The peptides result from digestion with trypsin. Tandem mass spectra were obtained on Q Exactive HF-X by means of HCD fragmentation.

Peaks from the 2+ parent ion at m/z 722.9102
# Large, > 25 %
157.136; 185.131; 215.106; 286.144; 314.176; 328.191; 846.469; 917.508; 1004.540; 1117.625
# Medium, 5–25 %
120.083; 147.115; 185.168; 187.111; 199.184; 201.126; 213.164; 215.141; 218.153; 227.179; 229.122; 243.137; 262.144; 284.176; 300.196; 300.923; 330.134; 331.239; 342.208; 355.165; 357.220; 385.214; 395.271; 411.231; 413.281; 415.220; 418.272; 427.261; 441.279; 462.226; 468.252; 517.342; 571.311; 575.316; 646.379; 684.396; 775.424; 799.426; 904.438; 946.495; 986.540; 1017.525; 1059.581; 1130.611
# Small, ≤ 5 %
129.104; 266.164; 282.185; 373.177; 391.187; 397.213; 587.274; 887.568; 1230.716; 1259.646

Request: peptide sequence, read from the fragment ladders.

Charge 2+ and m/z 722.9102 put the neutral mass of the precursor at 1443.806 Da.

y series read C-terminus first; origin at water plus a proton (19.018):
y1 147.115: +128.097 = K
y2 218.153: +71.038 = A
y3 331.239: +113.086 = L/I
y4 418.272: +87.033 = S
y5 517.342: +99.070 = V
y7 775.424: +258.082 = a gap consistent with E + E
y8 846.469: +71.045 = A
y9 917.508: +71.039 = A
y10 1004.540: +87.032 = S
y11 1117.625: +113.085 = L/I
y12 1230.716: +113.091 = L/I
Beyond the last y ion, up to the whole peptide (MH+): 214.10 = a gap (could be D + V, in either order)

The b ladder begins at 1.007 (a proton) and is read from the N-terminus:
b2 215.106: +214.099 = a gap (could be D + V, in either order)
b3 328.191: +113.085 = L/I
b4 441.279: +113.088 = L/I
b ion 799.426: +358.147 = residues not identified by this step

Across the two ladders, b 799.426 to the complement of y 775.424: 129.03 = E
Across the two ladders, b 799.426 to the complement of y 517.342: 129.05 = E

Sequence with mass gaps: (214.099 Da)LLSAAEEVSLAK. L stands for leucine or isoleucine, which have the same mass.

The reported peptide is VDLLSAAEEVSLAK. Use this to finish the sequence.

214.099: VD, 214.095 by calculation
Peptide mass: 1443.782 Da (calculated).

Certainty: 0.99
Marked peaks: 1004.540 y10 | 328.191 b3 | 846.469 y8 | 215.106 b2 | 917.508 y9 | 185.131 internal-LA | 1117.625 y11 | 157.136 internal-LA-CO | 418.272 y4 | 775.424 y7 | 199.184 internal-LL-CO | 415.220 y8-NH3++ | 147.115 y1 | 218.153 y2 | 227.179 internal-LL | 517.342 y5 | 300.196 a3 | 799.426 b8 | 229.122 internal-DL | 187.111 a2 | 413.281 a4 | 201.126 y2-NH3 | 342.208 internal-DLL | 441.279 b4 | 331.239 y3 | 330.134 internal-AEE | 129.104 y1-H2O | 1230.716 y12